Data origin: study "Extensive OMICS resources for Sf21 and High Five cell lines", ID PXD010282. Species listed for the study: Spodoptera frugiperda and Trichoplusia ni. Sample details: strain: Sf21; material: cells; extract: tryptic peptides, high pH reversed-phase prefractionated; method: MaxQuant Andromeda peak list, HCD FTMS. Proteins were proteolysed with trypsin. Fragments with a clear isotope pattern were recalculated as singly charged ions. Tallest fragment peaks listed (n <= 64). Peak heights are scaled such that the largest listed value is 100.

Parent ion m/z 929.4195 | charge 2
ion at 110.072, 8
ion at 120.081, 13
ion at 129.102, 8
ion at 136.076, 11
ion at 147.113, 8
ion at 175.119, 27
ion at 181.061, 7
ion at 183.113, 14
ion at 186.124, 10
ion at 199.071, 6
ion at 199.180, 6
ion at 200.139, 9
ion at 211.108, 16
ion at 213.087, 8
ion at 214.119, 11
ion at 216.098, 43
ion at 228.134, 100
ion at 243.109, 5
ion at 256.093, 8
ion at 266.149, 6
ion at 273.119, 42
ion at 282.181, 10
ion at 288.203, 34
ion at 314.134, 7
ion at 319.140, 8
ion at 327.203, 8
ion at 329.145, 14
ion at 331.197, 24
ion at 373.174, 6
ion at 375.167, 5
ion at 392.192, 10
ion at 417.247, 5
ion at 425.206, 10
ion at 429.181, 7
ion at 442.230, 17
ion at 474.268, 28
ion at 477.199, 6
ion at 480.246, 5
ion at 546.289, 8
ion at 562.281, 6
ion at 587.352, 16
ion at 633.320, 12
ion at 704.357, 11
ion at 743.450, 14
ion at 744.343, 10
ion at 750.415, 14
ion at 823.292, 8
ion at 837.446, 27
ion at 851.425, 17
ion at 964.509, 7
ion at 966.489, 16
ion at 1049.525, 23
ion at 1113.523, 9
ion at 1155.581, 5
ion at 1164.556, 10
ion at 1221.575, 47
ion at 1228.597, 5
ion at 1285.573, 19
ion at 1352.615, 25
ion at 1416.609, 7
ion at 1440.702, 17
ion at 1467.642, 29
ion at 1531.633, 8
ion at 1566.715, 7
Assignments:
immonium Y: 136.076
y1: 175.119
int(NV-CO): 186.124
a2: 200.139
b2-NH3: 211.108
int(NV): 214.119
b2: 228.134
y2: 288.203
b3: 327.203
int(NVD): 329.145
y3: 417.247
b4-NH3: 425.206
b4: 442.230
y4: 474.268
y5: 587.352
y6: 750.415
y7: 837.446
y8: 966.489
y9-CH4SO: 1049.525
y9: 1113.523
y10-CH4SO: 1164.556
y11-CH4SO: 1221.575
y11: 1285.573
y12-CH4SO: 1352.615
y12: 1416.609
y13-CH4SO: 1467.642
y13: 1531.633
y14-CH4SO: 1566.715
Top hit: LNVDMGDM[Oxidation]ESYLGELR (prob. 0.99)
Elemental formula: C77H124N20O29S2 | Monoisotopic mass: 1856.8285 Da | Error: -2.2 ppm | Share of listed intensity explained: 59% | Bonds covered: 13 of 15 | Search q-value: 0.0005 | Residues the ladder does not order: L1-N2, G6-D7